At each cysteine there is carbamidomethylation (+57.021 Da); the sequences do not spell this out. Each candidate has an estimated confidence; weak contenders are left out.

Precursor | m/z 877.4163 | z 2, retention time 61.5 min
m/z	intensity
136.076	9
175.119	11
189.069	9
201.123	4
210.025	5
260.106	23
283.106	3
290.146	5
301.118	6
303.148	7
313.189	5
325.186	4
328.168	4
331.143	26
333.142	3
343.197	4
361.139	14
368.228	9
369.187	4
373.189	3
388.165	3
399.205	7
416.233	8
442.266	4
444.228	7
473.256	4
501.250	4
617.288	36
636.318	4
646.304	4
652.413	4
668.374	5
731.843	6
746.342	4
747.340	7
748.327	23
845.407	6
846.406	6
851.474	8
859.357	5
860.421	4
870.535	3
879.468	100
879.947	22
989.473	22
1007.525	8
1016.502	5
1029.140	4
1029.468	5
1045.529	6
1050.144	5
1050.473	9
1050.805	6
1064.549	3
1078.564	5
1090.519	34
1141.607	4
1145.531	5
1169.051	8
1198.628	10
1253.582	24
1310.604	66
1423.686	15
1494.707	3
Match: GMAALGYTLQMPTEDR
P(correct): 99%
Competing matches: none in contention
Precursor error: +0.3 ppm | Cleavages seen: 11 of 15 | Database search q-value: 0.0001 | Protein: ATP-dependent zinc metalloprotease FtsH 4 (ftsH4, P73437) | Neutral mass: 1752.818 Da | Order taken from the database: G1-M2, L9-Q10, P12-E14
Assigned peaks: 136.08 -> imm Y, 175.12 -> y1, 189.07 -> b2, 260.11 -> b3, 290.15 -> y2, 303.15 -> a4, 313.19 -> AALG internal, 325.19 -> TLQ-H2O internal, 331.14 -> b4, 343.20 -> TLQ internal, 373.19 -> LQM internal, 416.23 -> a5, 444.23 -> b5, 473.26 -> a6, 501.25 -> b6, 617.29 -> y5, 646.30 -> b7-H2O, 748.33 -> y6, 859.36 -> y7-NH3, 989.47 -> y8, 1090.52 -> y9, 1253.58 -> y10, 1310.60 -> y11, 1423.69 -> y12

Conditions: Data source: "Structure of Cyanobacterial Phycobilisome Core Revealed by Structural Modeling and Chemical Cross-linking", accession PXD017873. Sample from Synechocystis sp. PCC 6803 substr. GT-S. Proteins were digested with trypsin. Instrument = Q Exactive HF.